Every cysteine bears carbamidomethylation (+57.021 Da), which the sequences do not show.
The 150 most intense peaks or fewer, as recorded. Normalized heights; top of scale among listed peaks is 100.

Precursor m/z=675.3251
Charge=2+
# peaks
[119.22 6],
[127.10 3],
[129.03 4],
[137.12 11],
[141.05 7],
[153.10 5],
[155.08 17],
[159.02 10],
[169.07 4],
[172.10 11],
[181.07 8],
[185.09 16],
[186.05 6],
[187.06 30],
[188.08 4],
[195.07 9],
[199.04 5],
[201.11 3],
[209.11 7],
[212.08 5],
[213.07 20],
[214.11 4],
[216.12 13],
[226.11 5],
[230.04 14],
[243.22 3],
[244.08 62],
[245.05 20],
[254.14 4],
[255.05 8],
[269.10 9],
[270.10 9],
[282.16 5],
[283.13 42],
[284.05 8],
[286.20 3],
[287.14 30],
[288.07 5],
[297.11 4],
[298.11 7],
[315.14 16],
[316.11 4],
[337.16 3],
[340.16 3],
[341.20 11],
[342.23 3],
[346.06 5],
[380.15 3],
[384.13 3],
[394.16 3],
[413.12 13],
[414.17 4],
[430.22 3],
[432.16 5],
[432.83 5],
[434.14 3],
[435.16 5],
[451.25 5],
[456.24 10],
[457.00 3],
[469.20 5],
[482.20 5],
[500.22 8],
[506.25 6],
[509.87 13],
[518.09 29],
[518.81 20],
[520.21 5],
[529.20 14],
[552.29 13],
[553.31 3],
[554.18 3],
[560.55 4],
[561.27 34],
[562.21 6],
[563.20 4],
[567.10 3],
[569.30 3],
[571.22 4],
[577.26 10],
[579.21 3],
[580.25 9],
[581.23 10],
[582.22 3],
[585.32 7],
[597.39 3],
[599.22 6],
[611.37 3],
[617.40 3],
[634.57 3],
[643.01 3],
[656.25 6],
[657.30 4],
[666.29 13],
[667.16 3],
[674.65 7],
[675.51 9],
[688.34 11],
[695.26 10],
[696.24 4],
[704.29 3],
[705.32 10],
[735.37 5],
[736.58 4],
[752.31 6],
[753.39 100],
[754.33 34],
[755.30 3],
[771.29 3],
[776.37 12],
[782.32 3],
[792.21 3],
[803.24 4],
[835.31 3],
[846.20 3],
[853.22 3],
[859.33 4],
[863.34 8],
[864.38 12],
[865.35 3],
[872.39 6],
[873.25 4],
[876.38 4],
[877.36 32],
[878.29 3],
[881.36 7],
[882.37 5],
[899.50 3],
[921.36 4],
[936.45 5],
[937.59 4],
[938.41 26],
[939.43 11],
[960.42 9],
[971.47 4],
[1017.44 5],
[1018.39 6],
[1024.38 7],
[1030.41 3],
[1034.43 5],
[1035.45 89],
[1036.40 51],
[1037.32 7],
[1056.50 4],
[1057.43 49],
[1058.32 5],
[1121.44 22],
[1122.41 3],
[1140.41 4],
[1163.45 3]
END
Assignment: GEGAPGQPAEDSVK[Label:13C(6)15N(2)]
Estimated confidence: firm, 99%
PTMs: a heavy SILAC label on K14
Formula: C49[13C]6H88N14[15N]2O23
Share of listed intensity explained: 43%
Protein match: Forkhead box protein P4 (FOXP4, Q8IVH2)
Protein positions: 233-246
Taxon: Homo sapiens
Measured neutral mass: 1348.636 Da
Annotation: 753.39 y7, 1035.45 y10, 244.08 b3, 1036.40 y10+i, 754.33 y7+i, 877.36 b10-NH3, 287.14 a4, 187.06 b2, 938.41 y9, 155.08 y1, 315.14 b4, 216.12 a3, 864.38 y8-NH3, 939.43 y9+i, 137.12 y1-H2O, 341.20 y3, 159.02 a2, 456.24 y4, 580.25 b7-NH3, 585.32 y5, 881.36 y8, 656.25 y6, 735.37 y7-H2O, 451.25 b6-H2O, 226.11 b3-H2O, 469.20 b6, 297.11 b4-H2O, 169.07 b2-H2O, 876.38 b10-H2O, 254.14 y2, 384.13 a5, 865.35 y8-NH3+i, 579.21 b7-H2O, 394.16 b5-H2O, 878.29 b10-NH3+i

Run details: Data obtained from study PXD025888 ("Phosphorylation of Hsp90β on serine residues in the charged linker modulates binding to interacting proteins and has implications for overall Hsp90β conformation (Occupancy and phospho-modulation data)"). Sample: Homo sapiens. The instrument used was Orbitrap Fusion. Expect fragment mass errors of up to 0.5 m/z.